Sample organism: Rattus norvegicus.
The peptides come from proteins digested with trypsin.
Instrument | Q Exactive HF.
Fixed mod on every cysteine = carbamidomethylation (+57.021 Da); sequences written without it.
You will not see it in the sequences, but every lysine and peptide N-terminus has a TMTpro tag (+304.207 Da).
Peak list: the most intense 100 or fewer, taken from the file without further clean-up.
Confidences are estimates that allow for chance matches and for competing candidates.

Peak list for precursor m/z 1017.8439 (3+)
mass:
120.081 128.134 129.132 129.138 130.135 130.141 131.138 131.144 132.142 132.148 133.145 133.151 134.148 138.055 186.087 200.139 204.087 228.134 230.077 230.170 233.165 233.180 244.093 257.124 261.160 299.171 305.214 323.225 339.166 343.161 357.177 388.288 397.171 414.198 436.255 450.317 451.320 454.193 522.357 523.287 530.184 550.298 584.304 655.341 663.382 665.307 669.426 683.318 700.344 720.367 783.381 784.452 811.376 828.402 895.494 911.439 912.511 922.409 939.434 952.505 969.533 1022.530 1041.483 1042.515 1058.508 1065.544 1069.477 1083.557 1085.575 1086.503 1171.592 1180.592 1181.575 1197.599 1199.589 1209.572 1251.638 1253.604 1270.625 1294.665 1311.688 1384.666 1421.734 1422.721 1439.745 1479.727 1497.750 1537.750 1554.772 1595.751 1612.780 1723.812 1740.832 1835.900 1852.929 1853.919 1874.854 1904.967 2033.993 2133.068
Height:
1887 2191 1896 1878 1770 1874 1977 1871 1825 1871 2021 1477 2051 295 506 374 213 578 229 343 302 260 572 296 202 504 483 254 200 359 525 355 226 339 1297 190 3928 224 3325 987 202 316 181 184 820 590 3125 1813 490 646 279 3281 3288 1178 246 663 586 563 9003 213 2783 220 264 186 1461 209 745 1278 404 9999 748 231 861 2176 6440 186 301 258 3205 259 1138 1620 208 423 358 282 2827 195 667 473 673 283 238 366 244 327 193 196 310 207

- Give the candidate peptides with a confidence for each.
  MSCQQFIANLDQLNDGQDFAK
Estimated probability: 99%
Not ruled out: -

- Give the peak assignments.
  120.081 Imm-F, 128.134 tag reporter, 129.132 tag reporter, 129.138 tag reporter, 130.135 tag reporter, 130.141 tag reporter, 131.138 tag reporter, 131.144 tag reporter, 132.142 tag reporter, 132.148 tag reporter, 133.145 tag reporter, 133.151 tag reporter, 134.148 tag reporter, 186.087 int(AN), 200.139 int(NL-28), 228.134 int(NL), 230.077 int(ND), 233.165 int(FI-28), 244.093 int(DQ), 257.124 int(QQ), 261.160 int(FI), 299.171 int(IAN), 305.214 intact tag, 343.161 int(NLD), 357.177 int(LDQ), 414.198 int(ANLD), 436.255 b1, 451.320 y1, 522.357 y2, 523.287 b2, 665.307 b3-18, 669.426 y3, 683.318 b3, 783.381 a4, 784.452 y4, 811.376 b4, 911.439 a5, 912.511 y5, 922.409 b5-17, 939.434 b5, 952.505 y6-17, 969.533 y6, 1058.508 a6, 1069.477 b6-17, 1086.503 b6, 1171.592 a7, 1180.592 y8-18, 1181.575 b7-18, 1199.589 b7, 1253.604 b8-17, 1270.625 b8, 1294.665 y9-17, 1311.688 y9, 1384.666 b9, 1421.734 y10-18, 1422.721 y10-17, 1439.745 y10, 1497.750 b10, 1537.750 y11-17, 1554.772 y11, 1595.751 b11-17, 1612.780 b11, 1723.812 b12-17, 1740.832 b12, 1835.900 b13-18, 1852.929 y14, 1853.919 b13

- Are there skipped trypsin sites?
  None were missed.

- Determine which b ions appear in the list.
  b1, b2, b3, b4, b5, b6, b7, b8, b9, b10, b11, b12 and b13.

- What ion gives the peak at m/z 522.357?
  The peak at m/z 522.357 belongs to y2, i.e. the last 2 residues (AK), charge 1+.